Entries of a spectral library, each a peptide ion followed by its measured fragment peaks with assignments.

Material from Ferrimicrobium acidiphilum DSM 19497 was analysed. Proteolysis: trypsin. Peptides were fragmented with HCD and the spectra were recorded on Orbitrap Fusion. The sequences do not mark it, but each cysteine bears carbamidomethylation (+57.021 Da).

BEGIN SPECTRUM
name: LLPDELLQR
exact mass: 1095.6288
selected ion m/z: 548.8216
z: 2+
Peak m/z | rel. int. % | Annotation
----- | ----- | -----
112.718 | 4.4 | 
114.113 | 3.9 | 
120.081 | 7.9 | 
121.414 | 4.5 | 
129.102 | 7.4 | 
133.635 | 5.3 | 
146.051 | 5.3 | 
161.292 | 5.5 | 
173.128 | 6.2 | 
199.180 | 26.1 | a2
213.088 | 12.1 | int(PD)
244.166 | 8.5 | 
278.738 | 7.1 | 
333.088 | 7.0 | 
416.260 | 8.8 | y3
435.739 | 79.4 | y7^2+
575.008 | 7.5 | 
658.391 | 20.2 | y5
773.418 | 32.1 | y6
870.470 | 100.0 | y7
END SPECTRUM
Confidence: 99%